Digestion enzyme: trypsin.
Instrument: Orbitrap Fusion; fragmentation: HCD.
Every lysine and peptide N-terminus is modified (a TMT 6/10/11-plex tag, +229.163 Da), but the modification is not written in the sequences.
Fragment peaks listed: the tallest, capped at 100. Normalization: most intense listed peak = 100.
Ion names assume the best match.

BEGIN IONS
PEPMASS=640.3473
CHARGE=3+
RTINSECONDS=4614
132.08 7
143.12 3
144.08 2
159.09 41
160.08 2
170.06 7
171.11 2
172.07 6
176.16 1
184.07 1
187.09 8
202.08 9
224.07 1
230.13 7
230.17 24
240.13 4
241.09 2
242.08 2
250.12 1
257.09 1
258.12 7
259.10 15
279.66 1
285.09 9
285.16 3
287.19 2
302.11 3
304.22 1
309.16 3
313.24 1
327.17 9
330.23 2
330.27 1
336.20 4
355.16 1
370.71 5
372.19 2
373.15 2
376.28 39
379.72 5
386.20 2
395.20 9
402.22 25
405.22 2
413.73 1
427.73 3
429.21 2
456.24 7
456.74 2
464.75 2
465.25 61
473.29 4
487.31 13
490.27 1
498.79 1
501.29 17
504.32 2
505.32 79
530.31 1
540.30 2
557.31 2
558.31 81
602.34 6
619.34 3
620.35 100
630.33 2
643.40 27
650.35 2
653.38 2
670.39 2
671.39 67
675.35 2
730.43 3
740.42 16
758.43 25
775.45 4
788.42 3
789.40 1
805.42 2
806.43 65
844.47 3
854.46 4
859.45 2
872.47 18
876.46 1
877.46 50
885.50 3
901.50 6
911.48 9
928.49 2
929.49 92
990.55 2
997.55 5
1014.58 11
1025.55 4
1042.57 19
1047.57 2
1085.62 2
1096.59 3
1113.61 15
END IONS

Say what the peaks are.
376.28 [y1] | 505.32 [y2] | 620.35 [y3] | 806.43 [y4] | 877.46 [y5] | 990.55 [y6] | 1047.57 [y7] | 287.19 [b1] | 402.22 [b2] | 501.29 [b3] | 558.31 [b4] | 671.39 [b5] | 758.43 [b6] | 872.47 [b7] | 929.49 [b8] | 1042.57 [b9] | 1113.61 [b10] | 487.31 [y2-H2O] | 602.34 [y3-H2O] | 788.42 [y4-H2O] | 789.40 [y4-NH3] | 395.20 [y4-NH3++] | 859.45 [y5-H2O] | 540.30 [b4-H2O] | 653.38 [b5-H2O] | 740.42 [b6-H2O] | 854.46 [b7-H2O] | 911.48 [b8-H2O] | 1025.55 [b9-NH3] | 1096.59 [b10-NH3] | 473.29 [a3] | 530.31 [a4] | 643.40 [a5] | 730.43 [a6] | 844.47 [a7] | 901.50 [a8] | 1014.58 [a9] | 1085.62 [a10] | 143.12 [GI-CO internal] | 144.08 [NG-CO internal] | 171.11 [GI internal] | 172.07 [NG internal] | 184.07 [SN-H2O internal] | 202.08 [SN internal] | 230.13 [AW-CO internal] | 241.09 [SNG-H2O internal] | 258.12 [AW internal] | 259.10 [SNG internal] | 285.16 [NGL internal] | 302.11 [WD internal] | 372.19 [GISN internal] | 373.15 [AWD internal] | 159.09 [imm. W] | 230.17 [intact tag]

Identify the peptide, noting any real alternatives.
GDVGISNGLAWDEK
Confidence: very high
Runners-up: n/a